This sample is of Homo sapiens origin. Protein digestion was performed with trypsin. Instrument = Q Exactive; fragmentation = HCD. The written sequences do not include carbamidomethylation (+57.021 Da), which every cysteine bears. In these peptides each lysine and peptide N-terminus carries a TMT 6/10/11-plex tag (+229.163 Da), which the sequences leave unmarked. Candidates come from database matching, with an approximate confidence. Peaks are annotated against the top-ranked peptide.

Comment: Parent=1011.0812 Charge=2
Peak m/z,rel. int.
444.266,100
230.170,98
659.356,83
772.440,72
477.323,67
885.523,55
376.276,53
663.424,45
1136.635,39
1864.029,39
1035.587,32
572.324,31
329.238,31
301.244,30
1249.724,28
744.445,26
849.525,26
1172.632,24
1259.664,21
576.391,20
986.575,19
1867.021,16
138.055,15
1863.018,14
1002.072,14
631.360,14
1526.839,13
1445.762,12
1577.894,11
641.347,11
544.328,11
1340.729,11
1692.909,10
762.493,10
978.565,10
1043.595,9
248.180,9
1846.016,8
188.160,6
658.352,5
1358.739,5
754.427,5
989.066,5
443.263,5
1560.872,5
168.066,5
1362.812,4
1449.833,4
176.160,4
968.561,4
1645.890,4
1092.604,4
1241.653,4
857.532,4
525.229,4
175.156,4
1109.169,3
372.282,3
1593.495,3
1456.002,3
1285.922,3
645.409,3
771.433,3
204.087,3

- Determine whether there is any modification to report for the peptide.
  Negative.

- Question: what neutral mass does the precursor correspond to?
  That works out to 2020.148 Da: (m/z − 1.00728) × 2.

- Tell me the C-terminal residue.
  Lysine, written K.

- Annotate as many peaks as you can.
  230.170 [cleaved tag], 301.244 [a1], 329.238 [b1], 376.276 [y1], 444.266 [b2], 477.323 [y2], 544.328 [a3], 572.324 [b3], 576.391 [y3], 631.360 [a4], 641.347 [b4-H2O], 645.409 [y4-H2O], 659.356 [b4], 663.424 [y4], 744.445 [a5], 754.427 [b5-H2O], 762.493 [y5], 772.440 [b5], 849.525 [y6], 857.532 [a6], 885.523 [b6], 968.561 [b7-H2O], 978.565 [y7], 986.575 [b7], 1002.072 [parent-H2O²⁺], 1035.587 [y8], 1043.595 [b8], 1136.635 [y9], 1172.632 [b9], 1241.653 [b10-H2O], 1249.724 [y10], 1259.664 [b10], 1340.729 [b11-H2O], 1358.739 [b11], 1362.812 [y11], 1445.762 [b12], 1449.833 [y12], 1526.839 [b13-H2O], 1560.872 [y13-NH3], 1577.894 [y13], 1645.890 [b14], 1692.909 [y14]

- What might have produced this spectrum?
  VDQSILTGESVSVTK
Probability correct: 0.99